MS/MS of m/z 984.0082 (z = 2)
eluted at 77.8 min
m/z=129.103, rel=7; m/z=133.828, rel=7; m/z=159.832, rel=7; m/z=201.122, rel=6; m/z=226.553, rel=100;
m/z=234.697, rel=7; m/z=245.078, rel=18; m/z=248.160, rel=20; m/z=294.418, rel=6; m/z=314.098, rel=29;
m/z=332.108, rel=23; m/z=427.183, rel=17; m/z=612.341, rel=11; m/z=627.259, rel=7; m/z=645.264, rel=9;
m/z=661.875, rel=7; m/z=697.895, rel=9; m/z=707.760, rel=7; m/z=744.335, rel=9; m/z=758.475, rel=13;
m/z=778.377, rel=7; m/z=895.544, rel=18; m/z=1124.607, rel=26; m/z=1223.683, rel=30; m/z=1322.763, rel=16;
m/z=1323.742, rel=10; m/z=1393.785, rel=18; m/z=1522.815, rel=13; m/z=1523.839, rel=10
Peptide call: DESIEAVVNDHGLLQVTK, confident, 99%
Chemical formula: C84H139N23O31
Theoretical neutral mass: 1966.0007 Da
Bond coverage: 10 of 17
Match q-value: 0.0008
Neutral mass: 1966.002 Da
Order not fixed by the main ion series: D1-E2, N9-D10, G12-V16, T17-K18
What each peak is: 1223.683: y11, 314.098: b3-H2O, 1124.607: y10, 332.108: b3, 248.160: y2, 895.544: y8, 245.078: b2, 1393.785: y13, 427.183: b4-H2O, 1322.763: y12, 758.475: y7, 1522.815: y14, 612.341: y11²⁺, 744.335: b7, 645.264: b6, 129.103: y1-H2O, 661.875: y12²⁺, 627.259: b6-H2O, 201.122: SI internal

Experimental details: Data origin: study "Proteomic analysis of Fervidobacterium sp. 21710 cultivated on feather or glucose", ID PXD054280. Proteins were proteolysed with trypsin. Mass spectrometer used: Orbitrap Exploris 480.